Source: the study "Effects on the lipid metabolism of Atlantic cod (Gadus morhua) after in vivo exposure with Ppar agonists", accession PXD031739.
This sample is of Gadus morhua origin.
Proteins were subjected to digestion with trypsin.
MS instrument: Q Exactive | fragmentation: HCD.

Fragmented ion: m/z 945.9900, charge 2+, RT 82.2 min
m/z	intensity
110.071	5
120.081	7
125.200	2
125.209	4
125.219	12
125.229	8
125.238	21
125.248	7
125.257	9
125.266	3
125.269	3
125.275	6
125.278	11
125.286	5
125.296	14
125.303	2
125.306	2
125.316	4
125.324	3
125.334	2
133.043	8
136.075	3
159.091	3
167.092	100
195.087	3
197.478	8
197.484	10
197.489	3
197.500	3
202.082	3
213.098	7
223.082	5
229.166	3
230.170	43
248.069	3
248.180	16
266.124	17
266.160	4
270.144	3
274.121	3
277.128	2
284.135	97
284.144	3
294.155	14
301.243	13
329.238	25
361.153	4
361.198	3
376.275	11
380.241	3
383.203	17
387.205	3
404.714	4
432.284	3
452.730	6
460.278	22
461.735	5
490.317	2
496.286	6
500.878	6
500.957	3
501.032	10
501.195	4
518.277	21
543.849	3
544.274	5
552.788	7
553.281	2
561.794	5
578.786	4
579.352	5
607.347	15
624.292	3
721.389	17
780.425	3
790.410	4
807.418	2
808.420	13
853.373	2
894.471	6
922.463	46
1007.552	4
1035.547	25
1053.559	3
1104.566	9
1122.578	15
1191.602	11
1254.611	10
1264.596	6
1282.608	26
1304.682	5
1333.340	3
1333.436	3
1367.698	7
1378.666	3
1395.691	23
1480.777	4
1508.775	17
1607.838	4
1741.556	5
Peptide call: [TMT6plex]-VMFNSNLSC[Carbamidomethyl]LLVH[Carbamidomethyl]A
Match probability: 0.75
Identified fragments:
110.071,Imm-H
120.081,Imm-F
133.043,Imm-C(cam)
202.082,int NS
230.170,tag ion
248.069,int SC[Carbamidomethyl]
266.124,y(2)-H2O
266.160,int VH[Carbamidomethyl]-CO
274.121,int C[Carbamidomethyl]L
284.135,y(2)
294.155,int VH[Carbamidomethyl]
301.243,a(1)
329.238,b(1)
361.153,int LSC[Carbamidomethyl]
383.203,y(3)
387.205,int C[Carbamidomethyl]LL
432.284,a(2)
460.278,b(2)
496.286,y(4)
579.352,a(3)
607.347,b(3)
721.389,b(4)
780.425,a(5)
790.410,b(5)-H2O
808.420,b(5)
894.471,a(6)
922.463,b(6)
1007.552,a(7)
1035.547,b(7)
1104.566,b(8)-H2O
1122.578,b(8)
1254.611,a(9)
1264.596,b(9)-H2O
1282.608,b(9)
1367.698,a(10)
1378.666,b(10)-NH3
1395.691,b(10)
1480.777,a(11)
1508.775,b(11)
1607.838,b(12)